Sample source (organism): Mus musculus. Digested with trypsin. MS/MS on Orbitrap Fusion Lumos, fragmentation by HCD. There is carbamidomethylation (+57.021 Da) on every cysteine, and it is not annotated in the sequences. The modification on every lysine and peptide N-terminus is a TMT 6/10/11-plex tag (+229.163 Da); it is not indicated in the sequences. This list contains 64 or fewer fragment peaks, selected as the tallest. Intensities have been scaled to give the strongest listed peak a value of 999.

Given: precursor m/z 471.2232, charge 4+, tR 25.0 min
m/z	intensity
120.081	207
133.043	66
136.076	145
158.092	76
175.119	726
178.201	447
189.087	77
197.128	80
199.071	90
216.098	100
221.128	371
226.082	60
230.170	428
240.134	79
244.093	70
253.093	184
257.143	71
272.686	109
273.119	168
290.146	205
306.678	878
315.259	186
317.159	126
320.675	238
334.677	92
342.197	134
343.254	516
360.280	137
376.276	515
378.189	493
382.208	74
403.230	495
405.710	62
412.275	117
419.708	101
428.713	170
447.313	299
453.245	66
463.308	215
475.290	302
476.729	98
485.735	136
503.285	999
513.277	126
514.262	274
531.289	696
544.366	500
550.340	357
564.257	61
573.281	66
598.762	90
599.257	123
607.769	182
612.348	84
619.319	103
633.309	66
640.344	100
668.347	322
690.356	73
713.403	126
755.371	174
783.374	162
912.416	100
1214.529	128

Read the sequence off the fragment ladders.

Precursor at m/z 471.2232 and 4+, hence neutral mass 1880.864 Da.

y series, C-terminal end first, starting from the mass of water plus a proton (19.018):
y1 175.119: +156.101 = R
y2 290.146: +115.027 = D
y3 403.230: +113.084 = L/I
y4 531.289: +128.059 = Q
y5 668.347: +137.058 = H
y6 783.374: +115.027 = D
y7 912.416: +129.042 = E
Mass difference, last y ion to MH+: 969.45 = a gap (residues unknown)

b series, N-terminal end first, starting from the mass of a proton (1.007):
b1 343.254: +342.247 = L/I with the terminal +229.16
b2 503.285: +160.031 = C(+57.02)
b3 640.344: +137.059 = H
b4 755.371: +115.027 = D
b(n) 1214.529: +459.158 = a gap (residues unknown)

b 755.371 plus y 912.416 differs from the neutral mass plus two protons by 215.09 = a gap that may be N + T, or Q + S (this step gives no order)

Reading, N- to C-terminus: LCHD{215.09}EDHQLDR (unresolved stretches are given as masses). Read L as L or I.

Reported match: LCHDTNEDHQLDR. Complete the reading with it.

TN weighs 215.091, for the gap of 215.09.
Peptide mass: 1880.864 Da (calculated).

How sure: confident, 99%
Assignments: 175.119 -> y1, 290.146 -> y2, 403.230 -> y3, 531.289 -> y4, 668.347 -> y5, 334.677 -> y5++, 783.374 -> y6, 912.416 -> y7, 564.257 -> y9++, 343.254 -> b1, 503.285 -> b2, 640.344 -> b3, 320.675 -> b3++, 755.371 -> b4, 378.189 -> b4++, 428.713 -> b5++, 485.735 -> b6++, 1214.529 -> b8, 607.769 -> b8++, 158.092 -> y1-NH3, 273.119 -> y2-NH3, 513.277 -> y4-H2O, 514.262 -> y4-NH3, 257.143 -> y4-H2O++, 419.708 -> b5-H2O++, 476.729 -> b6-H2O++, 598.762 -> b8-H2O++, 599.257 -> b8-NH3++, 315.259 -> a1, 475.290 -> a2, 612.348 -> a3, 216.098 -> internal-TN, 226.082 -> internal-NE-H2O, 244.093 -> internal-NE, 253.093 -> internal-HD, 133.043 -> immonium C(cam), 230.170 -> whole tag